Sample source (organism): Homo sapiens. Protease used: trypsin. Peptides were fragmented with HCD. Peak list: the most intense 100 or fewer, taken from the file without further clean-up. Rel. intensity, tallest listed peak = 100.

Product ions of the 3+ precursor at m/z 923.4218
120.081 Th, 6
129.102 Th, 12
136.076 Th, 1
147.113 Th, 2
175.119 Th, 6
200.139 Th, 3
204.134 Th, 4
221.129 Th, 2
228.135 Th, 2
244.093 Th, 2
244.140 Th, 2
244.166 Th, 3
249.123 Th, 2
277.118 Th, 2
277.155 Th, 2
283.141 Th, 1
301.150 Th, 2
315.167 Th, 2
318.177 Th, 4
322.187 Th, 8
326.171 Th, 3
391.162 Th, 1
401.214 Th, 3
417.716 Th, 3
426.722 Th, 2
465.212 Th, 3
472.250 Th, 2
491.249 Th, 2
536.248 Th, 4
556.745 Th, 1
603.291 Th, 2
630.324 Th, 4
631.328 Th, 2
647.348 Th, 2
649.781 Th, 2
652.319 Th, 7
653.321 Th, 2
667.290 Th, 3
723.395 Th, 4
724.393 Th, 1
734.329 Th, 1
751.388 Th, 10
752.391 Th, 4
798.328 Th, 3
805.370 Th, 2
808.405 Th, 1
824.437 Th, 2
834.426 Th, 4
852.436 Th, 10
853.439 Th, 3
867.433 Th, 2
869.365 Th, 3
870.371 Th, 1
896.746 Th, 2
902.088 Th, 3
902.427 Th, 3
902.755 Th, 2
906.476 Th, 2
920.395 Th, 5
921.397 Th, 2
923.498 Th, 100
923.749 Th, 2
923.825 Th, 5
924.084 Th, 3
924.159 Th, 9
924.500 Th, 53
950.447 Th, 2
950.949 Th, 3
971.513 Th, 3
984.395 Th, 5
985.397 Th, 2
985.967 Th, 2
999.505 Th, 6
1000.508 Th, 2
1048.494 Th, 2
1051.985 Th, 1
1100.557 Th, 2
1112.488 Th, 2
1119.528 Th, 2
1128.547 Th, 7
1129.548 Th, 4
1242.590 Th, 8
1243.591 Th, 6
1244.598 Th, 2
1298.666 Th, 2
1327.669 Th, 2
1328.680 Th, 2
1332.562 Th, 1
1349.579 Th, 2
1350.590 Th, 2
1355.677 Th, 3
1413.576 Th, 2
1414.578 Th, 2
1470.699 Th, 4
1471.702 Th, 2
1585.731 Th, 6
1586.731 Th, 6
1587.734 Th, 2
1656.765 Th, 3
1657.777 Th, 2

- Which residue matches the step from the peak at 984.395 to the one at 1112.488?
  Gap: 128.093 | Match: lysine (K) | Residue mass: 128.095

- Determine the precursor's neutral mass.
  That works out to 2767.244 Da: (m/z − 1.00728) × 3.

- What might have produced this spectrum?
  SRGFGFVTFENIDDAKDAMMAM[Oxidation]NGK
How sure: 99%

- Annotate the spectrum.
  120.081 is immonium F; 129.102 is y1-H2O; 147.113 is y1; 200.139 is int AK; 204.134 is y2; 221.129 is int TF-CO; 228.135 is int NI; 244.093 is int EN; 244.140 is b2; 249.123 is int TF; 277.118 is int FE; 301.150 is y3-NH3; 315.167 is int DAK; 318.177 is y3; 391.162 is int FEN; 401.214 is y4-CH4SO; 417.716 is b8-H2O^2+; 426.722 is b8^2+; 465.212 is y4; 472.250 is y5-CH4SO; 491.249 is b9-H2O^2+; 536.248 is y5; 556.745 is y10^2+; 603.291 is y6-CH4SO; 649.781 is y12^2+; 652.319 is b6; 653.321 is b6 13C; 667.290 is y6; 723.395 is a7; 724.393 is a7 13C; 734.329 is y7-CH4SO; 751.388 is b7; 752.391 is b7 13C; 798.328 is y7; 805.370 is y8-CH4SO; 824.437 is a8; 834.426 is b8-H2O; 852.436 is b8; 853.439 is b8 13C; 869.365 is y8; 870.371 is y8 13C; 902.088 is p-CH4SO^3+; 902.427 is p-CH4SO^3+ 13C; 902.755 is p-CH4SO^3+ 13C2; 920.395 is y9-CH4SO; 921.397 is y9-CH4SO 13C; 950.447 is b17^2+; 950.949 is b17^2+ 13C; 971.513 is a9; 984.395 is y9; 985.397 is y9 13C; 985.967 is b18^2+; 999.505 is b9; 1000.508 is b9 13C; 1048.494 is y10-CH4SO; 1100.557 is a10; 1112.488 is y10; 1119.528 is y11-CH4SO; 1128.547 is b10; 1129.548 is b10 13C; 1242.590 is b11; 1243.591 is b11 13C; 1244.598 is b11 13C2; 1327.669 is a12; 1328.680 is a12 13C; 1349.579 is y13-CH4SO; 1350.590 is y13-CH4SO 13C; 1355.677 is b12; 1413.576 is y13; 1414.578 is y13 13C; 1470.699 is b13; 1471.702 is b13 13C; 1585.731 is b14; 1586.731 is b14 13C; 1587.734 is b14 13C2; 1656.765 is b15; 1657.777 is b15 13C

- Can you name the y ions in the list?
  y1, y2, y3, y4, y5, y6, y7, y8, y9, y10, y12 and y13.